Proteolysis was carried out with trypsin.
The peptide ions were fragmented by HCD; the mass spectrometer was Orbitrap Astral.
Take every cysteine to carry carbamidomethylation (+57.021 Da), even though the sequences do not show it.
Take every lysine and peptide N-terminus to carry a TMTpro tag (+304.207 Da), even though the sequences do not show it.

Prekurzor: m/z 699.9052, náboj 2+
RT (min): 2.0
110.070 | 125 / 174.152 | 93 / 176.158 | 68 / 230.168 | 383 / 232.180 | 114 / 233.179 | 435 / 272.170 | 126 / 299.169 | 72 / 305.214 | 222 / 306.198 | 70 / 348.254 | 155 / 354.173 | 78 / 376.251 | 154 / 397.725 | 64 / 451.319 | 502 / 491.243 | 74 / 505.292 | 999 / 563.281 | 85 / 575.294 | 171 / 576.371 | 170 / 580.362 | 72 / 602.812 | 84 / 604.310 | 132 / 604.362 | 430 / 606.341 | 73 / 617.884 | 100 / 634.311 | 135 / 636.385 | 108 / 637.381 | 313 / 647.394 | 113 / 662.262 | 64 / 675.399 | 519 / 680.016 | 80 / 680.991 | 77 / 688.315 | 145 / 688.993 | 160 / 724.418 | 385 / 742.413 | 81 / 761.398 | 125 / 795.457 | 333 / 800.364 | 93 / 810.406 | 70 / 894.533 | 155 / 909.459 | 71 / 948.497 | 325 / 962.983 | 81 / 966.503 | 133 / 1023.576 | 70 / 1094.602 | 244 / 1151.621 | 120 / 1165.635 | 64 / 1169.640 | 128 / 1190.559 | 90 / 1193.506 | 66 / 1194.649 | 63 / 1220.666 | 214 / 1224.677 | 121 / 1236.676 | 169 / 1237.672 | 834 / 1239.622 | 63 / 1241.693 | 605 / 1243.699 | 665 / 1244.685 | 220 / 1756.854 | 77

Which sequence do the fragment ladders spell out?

Given a precursor m/z of 699.9052 and a charge of 2+, the neutral mass equals 1397.796 Da.

In the y series, reading runs from the C-terminus and begins at water plus a proton (19.018):
y1 451.319: +432.301 = K(+304.21)
y2 580.362: +129.043 = E
y3 637.381: +57.019 = G
y4 724.418: +87.037 = S
y5 795.457: +71.039 = A
y6 894.533: +99.076 = V
y7 1023.576: +129.043 = E
Intact peptide (MH+) less the final y ion: 375.23 = A with the terminal +304.21

Stepping through the b ions from the N-terminus, beginning from a proton (1.007):
b1 376.251: +375.244 = A with the terminal +304.21
b2 505.292: +129.041 = E
b3 604.362: +99.070 = V
b4 675.399: +71.037 = A
b? 948.497: +273.098 = a gap that could be C(+57.02) + L/I, or S + W
Difference between MH+ less water and the last b ion: 432.30 = K(+304.21)

The match is AEVASGEK (calculated mass 1397.801 Da).

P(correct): 99%
Assigned peaks:
505.29: b2
675.40: b4
451.32: y1
604.36: b3
724.42: y4
795.46: y5
948.50: b7
637.38: y3
305.21: whole tag
576.37: a3
348.25: a1
894.53: y6
376.25: b1
580.36: y2
1023.58: y7